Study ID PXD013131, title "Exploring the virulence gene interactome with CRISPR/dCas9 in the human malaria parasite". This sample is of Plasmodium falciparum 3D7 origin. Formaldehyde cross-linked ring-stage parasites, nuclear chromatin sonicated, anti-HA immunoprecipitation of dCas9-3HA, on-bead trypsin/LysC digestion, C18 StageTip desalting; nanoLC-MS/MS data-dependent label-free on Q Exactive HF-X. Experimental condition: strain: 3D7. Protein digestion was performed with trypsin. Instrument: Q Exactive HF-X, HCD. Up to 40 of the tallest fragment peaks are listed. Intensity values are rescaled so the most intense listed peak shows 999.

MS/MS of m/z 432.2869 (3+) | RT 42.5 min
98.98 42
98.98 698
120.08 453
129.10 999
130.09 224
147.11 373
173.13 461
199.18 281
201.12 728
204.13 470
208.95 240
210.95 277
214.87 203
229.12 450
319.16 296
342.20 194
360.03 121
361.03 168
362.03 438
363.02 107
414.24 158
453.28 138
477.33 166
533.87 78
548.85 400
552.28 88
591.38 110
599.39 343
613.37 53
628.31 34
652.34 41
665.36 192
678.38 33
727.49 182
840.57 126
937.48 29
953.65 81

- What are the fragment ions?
  147.11 → y_1
599.39 → y_5
727.49 → y_6
840.57 → y_7
953.65 → y_8
477.33 → y_8++
533.87 → y_9++
591.38 → y_10++
229.12 → b_2
342.20 → b_3
129.10 → y_1-H2O
130.09 → y_1-NH3
201.12 → a_2
453.28 → int(IKPN)

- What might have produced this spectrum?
  * IDILIKPNLKK, probability 99%

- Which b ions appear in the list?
  b2 and b3.

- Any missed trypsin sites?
  The count is 1, after K10.

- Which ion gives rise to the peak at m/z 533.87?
  At m/z 533.87 the ion is y_9++, which denotes the last 9 residues (ILIKPNLKK), charge 2+.

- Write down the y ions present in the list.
  y1, y5, y6, y7, y8, y9 and y10.